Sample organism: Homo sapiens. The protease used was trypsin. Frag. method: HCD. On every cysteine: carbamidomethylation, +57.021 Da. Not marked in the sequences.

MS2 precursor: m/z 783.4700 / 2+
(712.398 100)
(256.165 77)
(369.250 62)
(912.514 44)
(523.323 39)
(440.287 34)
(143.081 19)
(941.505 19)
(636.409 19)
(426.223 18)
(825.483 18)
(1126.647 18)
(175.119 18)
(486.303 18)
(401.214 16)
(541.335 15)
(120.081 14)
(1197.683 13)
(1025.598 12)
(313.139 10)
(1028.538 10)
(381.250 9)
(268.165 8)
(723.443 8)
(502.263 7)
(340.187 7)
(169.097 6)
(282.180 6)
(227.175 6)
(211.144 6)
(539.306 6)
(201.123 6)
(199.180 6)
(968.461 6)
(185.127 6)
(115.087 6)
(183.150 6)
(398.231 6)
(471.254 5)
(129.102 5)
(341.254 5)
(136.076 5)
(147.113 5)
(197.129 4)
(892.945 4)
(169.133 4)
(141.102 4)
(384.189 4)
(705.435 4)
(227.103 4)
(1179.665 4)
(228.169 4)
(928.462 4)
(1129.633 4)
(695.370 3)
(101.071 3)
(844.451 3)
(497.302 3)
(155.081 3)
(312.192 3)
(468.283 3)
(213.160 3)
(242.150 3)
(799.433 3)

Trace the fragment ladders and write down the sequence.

The 2+ precursor ion, m/z 783.4700, has neutral mass 1564.925 Da.

Reading from the C-terminal end, the y series starts at water plus a proton (19.018):
y1 175.119: +156.101 = R
y3 401.214: +226.095 = maybe E + P; order not shown
y4 502.263: +101.049 = T
y6 712.398: +210.135 = maybe L/I + P; order not shown
y7 825.483: +113.085 = L/I
y8 912.514: +87.031 = S
y9 1025.598: +113.084 = L/I
y10 1126.647: +101.049 = T
y11 1197.683: +71.036 = A
Between the last y ion and the whole peptide (MH+): 368.25 = a gap (residues unknown)

b series, N-terminal end first, starting from the mass of a proton (1.007):
b? 143.081: +142.074 = possibly A + A
b? 256.165: +113.084 = L/I
b? 369.250: +113.085 = L/I
b? 440.287: +71.037 = A
b? 541.335: +101.048 = T

From these steps alone: {142.074}LLATLSL{210.135}T{226.095}R. Leu and Ile weigh the same, so both are written L.

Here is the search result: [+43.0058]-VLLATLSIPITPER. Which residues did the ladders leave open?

142.074 = [+43.0058]-V (calculated 142.074)
210.135 = PI (calculated 210.137)
226.095 = PE (calculated 226.095)
Calculated mass 1564.919 Da; observed 1564.925 Da.

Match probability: 99%
Fragment assignments: y(1) +R (175.119), y(3) +PE (401.214), y(4) +T (502.263), y(6) +PI (712.398), y(7) +I (825.483), y(8) +S (912.514), y(9) +L (1025.598), y(10) +T (1126.647), y(11) +A (1197.683), b(1) +[+43.0058]-V (143.081), b(2) +L (256.165), b(3) +L (369.250), b(4) +A (440.287), b(5) +T (541.335), y(3)-NH3 (384.189), y(6)-NH3 (695.370), y(11)-H2O (1179.665), b(5)-H2O (523.323), b(6)-H2O (636.409), b(7)-H2O (723.443), a(1) (115.087), a(2) (228.169), a(3) (341.254), internal IP-CO (183.150), internal LA (185.127), internal LL-CO (199.180), internal LS (201.123), internal IP (211.144), internal PE (227.103), internal LL (227.175), internal PIT (312.192)